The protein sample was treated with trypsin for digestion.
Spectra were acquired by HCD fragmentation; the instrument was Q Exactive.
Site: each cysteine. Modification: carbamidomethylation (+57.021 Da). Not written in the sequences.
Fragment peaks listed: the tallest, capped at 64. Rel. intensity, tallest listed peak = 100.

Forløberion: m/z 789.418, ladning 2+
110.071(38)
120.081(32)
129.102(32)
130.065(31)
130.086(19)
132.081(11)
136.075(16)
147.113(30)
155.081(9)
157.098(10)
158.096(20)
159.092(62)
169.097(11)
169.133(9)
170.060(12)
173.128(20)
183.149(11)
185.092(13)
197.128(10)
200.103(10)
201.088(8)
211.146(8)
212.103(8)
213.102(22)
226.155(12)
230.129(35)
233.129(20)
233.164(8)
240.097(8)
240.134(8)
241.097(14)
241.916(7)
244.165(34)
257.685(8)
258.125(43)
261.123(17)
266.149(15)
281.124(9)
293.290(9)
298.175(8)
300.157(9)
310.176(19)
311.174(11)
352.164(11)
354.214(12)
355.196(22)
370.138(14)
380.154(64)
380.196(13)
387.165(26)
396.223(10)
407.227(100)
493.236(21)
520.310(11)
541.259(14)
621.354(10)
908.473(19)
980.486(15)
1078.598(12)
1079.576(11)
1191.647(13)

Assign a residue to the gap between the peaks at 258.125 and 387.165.
Between the peaks lies a gap of 129.040, matching glutamate (E), for which the residue mass is 129.043.

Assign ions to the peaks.
407.227 → y3
159.092 → immonium W
258.125 → b2
230.129 → a2
129.102 → y1-H2O
147.113 → y1
387.165 → b3
310.176 → y2
908.473 → y8
130.086 → y1-NH3
136.075 → immonium Y
1191.647 → y11
520.310 → y4
621.354 → y5
300.157 → int(ELG)

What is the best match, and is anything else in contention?
WAELGLSAETLPYK
How sure: near certain

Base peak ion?
The ion observed at m/z 407.227 is y3. It represents the last 3 residues (PYK), charge 1+.

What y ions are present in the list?
y1, y2, y3, y4, y5, y8 and y11.

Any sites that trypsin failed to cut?
No, none.